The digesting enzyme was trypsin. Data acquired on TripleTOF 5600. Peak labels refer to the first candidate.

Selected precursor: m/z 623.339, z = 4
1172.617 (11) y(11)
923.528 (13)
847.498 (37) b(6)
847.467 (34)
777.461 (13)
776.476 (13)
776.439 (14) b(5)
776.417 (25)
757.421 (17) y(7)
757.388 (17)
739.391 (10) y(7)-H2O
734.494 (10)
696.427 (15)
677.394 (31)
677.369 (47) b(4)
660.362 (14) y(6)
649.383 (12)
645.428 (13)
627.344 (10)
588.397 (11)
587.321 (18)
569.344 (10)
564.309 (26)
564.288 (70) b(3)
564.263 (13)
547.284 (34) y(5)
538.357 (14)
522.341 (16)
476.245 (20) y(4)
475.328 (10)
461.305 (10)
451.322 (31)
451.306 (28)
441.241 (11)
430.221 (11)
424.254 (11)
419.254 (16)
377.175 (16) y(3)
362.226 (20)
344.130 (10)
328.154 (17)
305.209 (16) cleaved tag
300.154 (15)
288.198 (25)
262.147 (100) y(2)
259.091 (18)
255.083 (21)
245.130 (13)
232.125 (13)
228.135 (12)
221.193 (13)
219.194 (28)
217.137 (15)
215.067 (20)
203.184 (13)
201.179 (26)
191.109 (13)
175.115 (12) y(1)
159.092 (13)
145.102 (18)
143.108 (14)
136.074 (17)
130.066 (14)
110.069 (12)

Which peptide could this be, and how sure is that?
[iTRAQ8plex]-SGDLVAVQMILTSNPLAVN[Deamidated]SR
Certainty: 99%

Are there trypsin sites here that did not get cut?
Count: 0.

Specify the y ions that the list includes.
y1, y2, y3, y4, y5, y6, y7 and y11.